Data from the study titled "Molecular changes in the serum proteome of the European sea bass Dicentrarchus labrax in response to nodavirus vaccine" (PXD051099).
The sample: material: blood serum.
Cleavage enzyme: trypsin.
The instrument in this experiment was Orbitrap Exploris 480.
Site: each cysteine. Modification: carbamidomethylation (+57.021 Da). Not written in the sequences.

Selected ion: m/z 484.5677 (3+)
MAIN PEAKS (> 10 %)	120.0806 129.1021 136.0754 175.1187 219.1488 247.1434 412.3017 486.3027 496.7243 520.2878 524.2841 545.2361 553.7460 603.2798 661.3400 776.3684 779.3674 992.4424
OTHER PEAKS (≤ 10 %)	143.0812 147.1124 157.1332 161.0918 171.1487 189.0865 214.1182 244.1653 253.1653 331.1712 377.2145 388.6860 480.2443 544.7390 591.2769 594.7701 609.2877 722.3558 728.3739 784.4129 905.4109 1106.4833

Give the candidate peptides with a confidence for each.
FVVNSEN(+0.98)HFTTR - 99%

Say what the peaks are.
y1 +R 175.1187, y3 +TT 377.2145, y4 +F 524.2841, y5 +H 661.3400, y5++ 331.1712, y6 +N(+0.98) 776.3684, y6++ 388.6860, y7 +E 905.4109, y8 +S 992.4424, y8++ 496.7243, y9 +N 1106.4833, y9++ 553.7460, y10++ +V 603.2798, b2 +FV 247.1434, y9-H2O++ 544.7390, y9-NH3++ 545.2361, y10-NH3++ 594.7701, a2 219.1488, int. VN 214.1182, F immonium 120.0806

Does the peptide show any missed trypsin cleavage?
Missed sites: 0.

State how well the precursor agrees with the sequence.
That is an error of -1.9 ppm, since the calculated m/z is 484.5686.